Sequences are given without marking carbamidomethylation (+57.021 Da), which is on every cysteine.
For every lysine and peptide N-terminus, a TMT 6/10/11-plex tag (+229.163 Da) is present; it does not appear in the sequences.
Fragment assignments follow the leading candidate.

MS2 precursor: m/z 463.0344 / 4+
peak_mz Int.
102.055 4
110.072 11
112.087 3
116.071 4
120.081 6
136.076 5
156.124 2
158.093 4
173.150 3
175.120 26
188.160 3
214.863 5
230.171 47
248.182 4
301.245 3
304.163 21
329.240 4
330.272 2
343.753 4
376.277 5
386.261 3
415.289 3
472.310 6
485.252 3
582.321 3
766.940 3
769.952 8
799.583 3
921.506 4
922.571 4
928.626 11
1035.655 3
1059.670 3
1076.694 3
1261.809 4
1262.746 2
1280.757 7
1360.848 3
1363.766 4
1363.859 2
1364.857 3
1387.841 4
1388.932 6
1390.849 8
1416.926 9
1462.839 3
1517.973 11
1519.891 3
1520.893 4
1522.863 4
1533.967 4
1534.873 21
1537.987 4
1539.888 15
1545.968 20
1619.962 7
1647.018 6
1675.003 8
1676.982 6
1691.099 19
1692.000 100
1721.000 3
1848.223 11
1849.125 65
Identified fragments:
ion	m/z
y1	175.120
y2	304.163
y5	921.506
y7²⁺	582.321
y8	1520.893
b1	329.240
b2²⁺	343.753
b3	799.583
b4	928.626
b5	1059.670
b6	1416.926
b7	1545.968
b8	1675.003
y1-NH3	158.093
a1	301.245
a6	1388.932
a7	1517.973
a8	1647.018
parent	1849.125
Imm-E	102.055
Imm-R-NH3	112.087
cleaved tag	230.171
Likeliest peptide: VKLEMKEER (0.99)
Modified residues: only the fixed ones
Formula: C73[13C]12H148N17[15N]3O22S
Theoretical neutral mass: 1848.1111 Da
Mass error: -1.4 ppm
Share of listed intensity explained: 45%
Backbone bonds with an ion: 8 of 8
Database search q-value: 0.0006
From protein: Small kinetochore-associated protein (KNSTRN, Q9Y448)
Neutral mass: 1848.108 Da
Stretches of unproven order: none

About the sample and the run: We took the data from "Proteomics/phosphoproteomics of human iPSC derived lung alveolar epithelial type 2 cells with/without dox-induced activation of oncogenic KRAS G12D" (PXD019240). Sample: Homo sapiens. Experimental condition: strain: iPSC line with NKX2-1 GFP and SFTPC tdTomato reporters; material: iPSC-derived alveolar epithelial type 2 cells; genotype: doxycycline-inducible KRAS G12D in AAVS1; extract: whole proteome; tmt mix: doxycycline vs vehicle. Digestion was done with trypsin. Acquisition instrument: Q Exactive HF-X. These are deconvoluted peaks, so an ion of higher charge, the precursor included, can appear at its 1+ m/z.